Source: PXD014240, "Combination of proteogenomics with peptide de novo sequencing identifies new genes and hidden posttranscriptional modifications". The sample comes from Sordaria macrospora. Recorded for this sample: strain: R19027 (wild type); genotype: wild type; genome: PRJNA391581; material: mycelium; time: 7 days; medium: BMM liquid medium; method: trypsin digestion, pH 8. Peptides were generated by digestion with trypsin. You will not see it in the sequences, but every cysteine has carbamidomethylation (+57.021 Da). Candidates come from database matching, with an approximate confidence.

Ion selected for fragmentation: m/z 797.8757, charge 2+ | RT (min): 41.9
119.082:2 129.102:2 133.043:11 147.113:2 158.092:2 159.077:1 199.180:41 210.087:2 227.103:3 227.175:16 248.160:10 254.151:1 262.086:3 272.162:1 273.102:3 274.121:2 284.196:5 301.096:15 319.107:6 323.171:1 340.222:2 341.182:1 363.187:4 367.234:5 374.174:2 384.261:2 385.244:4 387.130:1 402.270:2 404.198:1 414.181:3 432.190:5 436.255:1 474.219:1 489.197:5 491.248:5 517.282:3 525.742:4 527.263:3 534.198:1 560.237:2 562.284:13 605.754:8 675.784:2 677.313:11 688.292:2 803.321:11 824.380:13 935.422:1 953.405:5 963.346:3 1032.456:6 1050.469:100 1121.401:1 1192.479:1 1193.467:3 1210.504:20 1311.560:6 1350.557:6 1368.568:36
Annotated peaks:
ion	m/z
y1 +K	147.113
y2 +T	248.160
y3 +D	363.187
y4 +Q	491.248
y5 +A	562.284
y6 +D	677.313
y7 +F	824.380
y8 +E	953.405
y9 +P	1050.469
y9 2+	525.742
y10 +C	1210.504
y10 2+	605.754
y11 +T	1311.560
y12 +G	1368.568
b2 +LI	227.175
b3 +G	284.196
b4 +T	385.244
y1-H2O	129.102
y4-NH3	474.219
y8-H2O	935.422
y9-H2O	1032.456
y10-H2O	1192.479
y10-NH3	1193.467
y12-H2O	1350.557
y12-H2O 2+	675.784
b4-H2O	367.234
b5-H2O	527.263
a2	199.180
int(GT)	159.077
int(PE)	227.103
int(IGT-H2O)	254.151
int(TC)	262.086
int(IGT)	272.162
int(GTC-H2O)	301.096
int(GTC)	319.107
int(PEF)	374.174
int(CPE)	387.130
int(IGTC)	432.190
int(PEFD)	489.197
int(CPEF)	534.198
int(PEFDA)	560.237
int(PEFDAQ)	688.292
imm(C(cam))	133.043
Candidates:
- LIGTCPEFDAQDTK 0.99
Elemental formula: C68H107N17O25S; Monoisotopic mass: 1593.7345 Da; Mass error: +1.5 ppm; Explained intensity: 90%; Bond coverage: 12 of 13; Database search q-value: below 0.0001; From protein: Succinate-semialdehyde dehydrogenase (SMACR_00212, A0A8S9A7Z7); Residues: 82-95; Species: Sordaria macrospora; Neutral mass: 1593.737 Da; Order not shown by the fragments: none